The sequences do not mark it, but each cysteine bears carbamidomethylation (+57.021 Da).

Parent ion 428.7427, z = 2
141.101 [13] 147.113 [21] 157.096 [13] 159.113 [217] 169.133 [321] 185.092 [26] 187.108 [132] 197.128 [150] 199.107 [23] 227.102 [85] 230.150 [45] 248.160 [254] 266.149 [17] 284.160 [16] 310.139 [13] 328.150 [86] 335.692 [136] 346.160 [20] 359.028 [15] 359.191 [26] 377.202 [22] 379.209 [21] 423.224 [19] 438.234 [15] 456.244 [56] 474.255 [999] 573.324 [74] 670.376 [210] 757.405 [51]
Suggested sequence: VSPVPETK
Conf.: confident
Next best: none
PTMs: none
Calculated mass: 855.4702 Da
Share of listed intensity explained: 98%
Fragment assignments: 147.113 is y1 | 157.096 is int(SP-CO) | 159.113 is a2 | 169.133 is int(PV-CO) | 185.092 is int(SP) | 187.108 is b2 | 197.128 is int(PV) | 199.107 is int(PE-CO) | 227.102 is int(PE) | 230.150 is y2-H2O | 248.160 is y2 | 266.149 is b3-H2O | 284.160 is b3 | 310.139 is int(PET-H2O) | 328.150 is int(PET) | 335.692 is y6++ | 359.191 is y3-H2O | 377.202 is y3 | 379.209 is y7++ | 423.224 is int(PVPE) | 456.244 is y4-H2O | 474.255 is y4 | 573.324 is y5 | 670.376 is y6 | 757.405 is y7

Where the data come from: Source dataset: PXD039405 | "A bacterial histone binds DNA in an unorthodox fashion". Recorded for this sample: organism: Bdellovibrio bacteriovorus; material: cells; extract: whole cell extract; method: Q Exactive, HCD, 120 min gradient. Digest: trypsin. Fragmentation | HCD.